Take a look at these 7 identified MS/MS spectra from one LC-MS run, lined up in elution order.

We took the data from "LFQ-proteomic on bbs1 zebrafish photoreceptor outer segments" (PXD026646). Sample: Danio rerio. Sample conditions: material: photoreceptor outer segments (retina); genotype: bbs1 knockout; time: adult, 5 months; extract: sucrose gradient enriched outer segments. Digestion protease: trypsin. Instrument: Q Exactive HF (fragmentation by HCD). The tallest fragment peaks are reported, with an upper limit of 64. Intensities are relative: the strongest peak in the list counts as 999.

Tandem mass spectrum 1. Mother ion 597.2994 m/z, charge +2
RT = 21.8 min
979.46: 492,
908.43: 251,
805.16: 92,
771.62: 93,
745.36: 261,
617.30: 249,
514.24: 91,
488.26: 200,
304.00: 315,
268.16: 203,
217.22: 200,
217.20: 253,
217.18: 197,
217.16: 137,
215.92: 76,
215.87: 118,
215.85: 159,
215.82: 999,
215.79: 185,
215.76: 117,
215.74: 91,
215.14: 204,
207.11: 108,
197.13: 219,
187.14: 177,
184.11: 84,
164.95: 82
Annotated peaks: y4 = 488.26, y5 +E = 617.30, y6 +Q = 745.36, y7 +Y = 908.43, y8 +A = 979.46, b2 +LT = 215.14, b2-H2O = 197.13, b3-H2O = 268.16, a2 = 187.14
Leading candidate: LTAYQEGQQR
ID confidence: 0.99
Lower-ranked matches: none
Calculated monoisotopic mass: 1192.5836 Da
Bonds covered: 5 of 9

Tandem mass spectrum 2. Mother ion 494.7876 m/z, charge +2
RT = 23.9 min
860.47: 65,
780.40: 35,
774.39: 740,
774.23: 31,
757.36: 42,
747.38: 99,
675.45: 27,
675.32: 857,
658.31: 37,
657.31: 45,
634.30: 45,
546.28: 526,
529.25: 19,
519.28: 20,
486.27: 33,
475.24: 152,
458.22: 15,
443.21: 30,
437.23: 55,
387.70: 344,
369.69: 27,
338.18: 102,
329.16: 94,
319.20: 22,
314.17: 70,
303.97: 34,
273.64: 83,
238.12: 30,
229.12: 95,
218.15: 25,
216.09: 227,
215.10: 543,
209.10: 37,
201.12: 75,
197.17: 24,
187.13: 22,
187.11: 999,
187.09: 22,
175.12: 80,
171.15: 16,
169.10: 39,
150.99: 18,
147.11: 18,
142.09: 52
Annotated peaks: y1 +K = 147.11, y2 +A = 218.15, y3 +T = 319.20, y5 +EA = 519.28, y6 +D = 634.30, y7 +I = 747.38, y8 +L = 860.47, y2-NH3 = 201.12, y4-NH3++ = 187.11, p-NH3++ = 486.27
Leading candidate: KLIDEATAK
ID confidence: 0.99
Lower-ranked matches: none
Calculated monoisotopic mass: 987.5601 Da
Bonds covered: 7 of 8
Further peaks fit a co-eluting peptide: DVVEAHYR [z=2] - y1 = 175.12, b2 = 215.10, b3 = 314.17, b4 = 443.21, y3 = 475.24, y4 = 546.28, y5 = 675.32, y6 = 774.39

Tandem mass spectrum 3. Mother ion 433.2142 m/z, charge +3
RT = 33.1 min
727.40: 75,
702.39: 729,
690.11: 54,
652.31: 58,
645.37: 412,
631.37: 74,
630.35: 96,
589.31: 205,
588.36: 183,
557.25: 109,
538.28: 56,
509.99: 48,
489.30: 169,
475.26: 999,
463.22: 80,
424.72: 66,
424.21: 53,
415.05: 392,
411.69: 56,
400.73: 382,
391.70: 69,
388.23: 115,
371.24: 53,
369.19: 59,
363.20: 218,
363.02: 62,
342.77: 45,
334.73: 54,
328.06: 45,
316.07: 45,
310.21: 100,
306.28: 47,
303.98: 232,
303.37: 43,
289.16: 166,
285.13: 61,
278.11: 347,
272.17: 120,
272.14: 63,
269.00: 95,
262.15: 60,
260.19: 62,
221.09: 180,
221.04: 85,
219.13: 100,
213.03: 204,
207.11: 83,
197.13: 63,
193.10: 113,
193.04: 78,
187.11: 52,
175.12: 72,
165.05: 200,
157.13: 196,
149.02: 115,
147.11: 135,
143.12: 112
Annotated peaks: y1 +R = 175.12, y2 +P = 272.17, y4 +HE = 538.28, y5 +N = 652.31, y7++ +SW = 463.22, y9++ +ST = 557.25, a2 = 157.13
Leading candidate: ALSTSWNHEPR
ID confidence: 0.90
Lower-ranked matches: none
Calculated monoisotopic mass: 1296.6211 Da
Bonds covered: 6 of 10

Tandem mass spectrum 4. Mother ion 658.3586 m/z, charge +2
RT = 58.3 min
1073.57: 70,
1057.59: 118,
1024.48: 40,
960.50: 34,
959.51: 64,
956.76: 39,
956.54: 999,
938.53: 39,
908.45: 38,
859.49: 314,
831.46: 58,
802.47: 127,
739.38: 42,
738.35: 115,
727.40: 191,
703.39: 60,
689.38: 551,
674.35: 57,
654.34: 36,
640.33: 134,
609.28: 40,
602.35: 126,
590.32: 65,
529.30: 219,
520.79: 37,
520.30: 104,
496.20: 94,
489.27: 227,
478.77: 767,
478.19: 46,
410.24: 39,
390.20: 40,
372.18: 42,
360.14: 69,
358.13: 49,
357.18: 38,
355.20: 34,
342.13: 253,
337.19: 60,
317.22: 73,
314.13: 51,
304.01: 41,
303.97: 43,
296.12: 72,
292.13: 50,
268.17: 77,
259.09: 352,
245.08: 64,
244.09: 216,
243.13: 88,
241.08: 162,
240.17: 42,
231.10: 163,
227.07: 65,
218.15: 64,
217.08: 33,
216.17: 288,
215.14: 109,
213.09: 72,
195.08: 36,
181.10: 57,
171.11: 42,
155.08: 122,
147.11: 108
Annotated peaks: y1 +K = 147.11, y3 +NE = 390.20, y4 +V = 489.27, y5 +T = 590.32, y6 +L = 703.39, y7 +Q = 831.46, y9 +EL = 1073.57, b2 +IE = 243.13, b3 +E = 372.18, a2 = 215.14
Leading candidate: IEELQLTVNEK
ID confidence: 0.90
Lower-ranked matches: none
Calculated monoisotopic mass: 1314.7031 Da
Bonds covered: 8 of 10

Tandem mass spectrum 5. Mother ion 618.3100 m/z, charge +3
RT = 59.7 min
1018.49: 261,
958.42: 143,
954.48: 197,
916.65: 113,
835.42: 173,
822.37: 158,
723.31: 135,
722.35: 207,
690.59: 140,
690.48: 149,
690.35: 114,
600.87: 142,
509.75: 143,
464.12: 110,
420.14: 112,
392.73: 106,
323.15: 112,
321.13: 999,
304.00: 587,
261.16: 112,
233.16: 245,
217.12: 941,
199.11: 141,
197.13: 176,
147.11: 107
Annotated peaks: y1 +K = 147.11, y6 = 723.31, y7 +V = 822.37, y9 +PV = 1018.49, y9++ = 509.75, b6 = 722.35, b7 +I = 835.42
Leading candidate: EVHDIQIPVVM[Oxidation]DENAK
ID confidence: 0.90
Lower-ranked matches: none
Calculated monoisotopic mass: 1851.9037 Da
Bonds covered: 5 of 15

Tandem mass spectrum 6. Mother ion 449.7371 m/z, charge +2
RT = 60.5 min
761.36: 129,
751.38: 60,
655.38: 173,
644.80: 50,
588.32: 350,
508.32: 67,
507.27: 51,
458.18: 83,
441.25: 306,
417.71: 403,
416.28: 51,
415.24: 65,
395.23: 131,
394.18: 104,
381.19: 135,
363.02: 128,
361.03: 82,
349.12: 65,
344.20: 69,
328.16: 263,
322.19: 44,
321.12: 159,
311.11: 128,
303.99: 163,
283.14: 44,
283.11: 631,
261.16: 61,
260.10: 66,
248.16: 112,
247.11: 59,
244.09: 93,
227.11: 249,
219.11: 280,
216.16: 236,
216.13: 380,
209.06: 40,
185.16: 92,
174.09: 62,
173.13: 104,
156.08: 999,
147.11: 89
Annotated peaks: y1 +K = 147.11, y2 +T = 248.16, y3 +F = 395.23, y4 +L = 508.32, y5 +F = 655.38, b2 +DQ = 244.09
Leading candidate: DQFLFTK
ID confidence: 0.90
Lower-ranked matches: none
Calculated monoisotopic mass: 897.4596 Da
Bonds covered: 5 of 6

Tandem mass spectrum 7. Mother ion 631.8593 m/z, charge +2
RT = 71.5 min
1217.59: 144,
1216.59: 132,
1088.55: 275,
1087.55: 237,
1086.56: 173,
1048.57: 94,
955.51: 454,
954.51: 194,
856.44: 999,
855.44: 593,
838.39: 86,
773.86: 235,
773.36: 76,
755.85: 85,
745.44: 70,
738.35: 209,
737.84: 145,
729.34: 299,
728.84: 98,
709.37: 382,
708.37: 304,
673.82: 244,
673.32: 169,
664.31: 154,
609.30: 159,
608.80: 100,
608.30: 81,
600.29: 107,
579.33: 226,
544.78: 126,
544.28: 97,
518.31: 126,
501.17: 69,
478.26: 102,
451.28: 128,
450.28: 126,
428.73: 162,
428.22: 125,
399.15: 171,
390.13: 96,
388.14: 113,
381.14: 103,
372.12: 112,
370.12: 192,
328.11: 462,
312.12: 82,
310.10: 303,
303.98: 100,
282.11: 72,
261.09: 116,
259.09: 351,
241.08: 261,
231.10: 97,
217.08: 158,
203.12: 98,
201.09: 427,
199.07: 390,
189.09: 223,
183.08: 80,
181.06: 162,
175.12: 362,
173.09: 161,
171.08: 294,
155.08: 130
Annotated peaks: y1 +R = 175.12, y4 +PFV = 518.31, y6 +NL = 745.44, y9 +TTT = 1048.57
Leading candidate: LTTTTNLPFVR
ID confidence: 0.90
Lower-ranked matches: none
Calculated monoisotopic mass: 1261.7030 Da
Bonds covered: 4 of 10
Further peaks fit a co-eluting peptide: ESEAEEEMVFEEFKR [z=3] - b2 = 217.08, y3 = 450.28, y4 = 579.33, y5 = 708.37, y6 = 855.44, y7 = 954.51